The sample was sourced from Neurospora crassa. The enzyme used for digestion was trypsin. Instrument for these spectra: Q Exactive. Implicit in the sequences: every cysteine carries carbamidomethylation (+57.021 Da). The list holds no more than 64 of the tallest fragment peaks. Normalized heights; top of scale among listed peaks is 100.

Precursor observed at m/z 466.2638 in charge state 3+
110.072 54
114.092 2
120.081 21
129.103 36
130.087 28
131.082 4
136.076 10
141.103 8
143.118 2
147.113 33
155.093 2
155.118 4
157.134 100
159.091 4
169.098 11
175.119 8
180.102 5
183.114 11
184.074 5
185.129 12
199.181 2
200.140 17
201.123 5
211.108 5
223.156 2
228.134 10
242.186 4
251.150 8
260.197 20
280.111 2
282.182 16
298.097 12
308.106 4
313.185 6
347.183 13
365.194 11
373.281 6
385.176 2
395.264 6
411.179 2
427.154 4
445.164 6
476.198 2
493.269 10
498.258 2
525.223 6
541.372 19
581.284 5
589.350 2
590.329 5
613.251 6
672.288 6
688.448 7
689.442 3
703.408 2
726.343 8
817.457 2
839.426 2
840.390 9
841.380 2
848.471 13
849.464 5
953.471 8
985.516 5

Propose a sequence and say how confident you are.
AINLHCFPALLK [99%]

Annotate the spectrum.
y1+ 147.113
y2+ 260.197
y3+ 373.281
y5+ 541.372
y7+ 848.471
y8++ 493.269
b2+ 185.129
b8+ 953.471
y1-H2O+ 129.103
y1-NH3+ 130.087
y2-H2O+ 242.186
a2+ 157.134
internal PA-CO 141.103
internal PA 169.098
internal IN-CO 200.140
internal LH-CO 223.156
internal IN 228.134
internal LH 251.150
internal CF-CO 280.111
internal PAL 282.182
internal HC 298.097
internal CF 308.106
internal NLH 365.194
internal PALL 395.264
internal LHC 411.179
internal HCF 445.164
internal CFPA 476.198
internal NLHC 525.223
H immonium 110.072
F immonium 120.081

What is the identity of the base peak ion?
It is a2+ at m/z 157.134: the first 2 residues (AI), charge 1+, minus CO.

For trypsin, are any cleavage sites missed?
There are none.